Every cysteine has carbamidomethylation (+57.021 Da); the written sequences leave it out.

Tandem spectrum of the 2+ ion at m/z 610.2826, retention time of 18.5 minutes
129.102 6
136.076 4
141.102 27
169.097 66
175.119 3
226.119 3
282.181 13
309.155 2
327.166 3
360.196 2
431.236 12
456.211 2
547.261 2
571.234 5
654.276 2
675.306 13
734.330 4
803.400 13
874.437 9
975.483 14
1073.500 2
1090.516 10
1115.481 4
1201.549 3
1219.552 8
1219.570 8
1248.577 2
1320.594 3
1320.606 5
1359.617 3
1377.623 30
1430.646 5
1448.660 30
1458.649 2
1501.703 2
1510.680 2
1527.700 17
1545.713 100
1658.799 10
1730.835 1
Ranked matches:
* EDTAKEDAANR, confident
Modified residues: none | Calculated monoisotopic mass: 1218.5477 Da | Mass error: +2.4 ppm | Intensity explained: 19% | Backbone bonds with an ion: 8 of 10
Ion assignments: 175.119 -> y1 +R | 360.196 -> y3 +AN | 431.236 -> y4 +A | 675.306 -> y6 +ED | 803.400 -> y7 +K | 874.437 -> y8 +A | 975.483 -> y9 +T | 1090.516 -> y10 +D | 1219.552 -> p

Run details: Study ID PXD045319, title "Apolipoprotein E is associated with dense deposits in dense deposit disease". The sample analysed here came from Homo sapiens. Sample details: material: laser-microdissected glomeruli (FFPE kidney biopsy). Protease used: trypsin.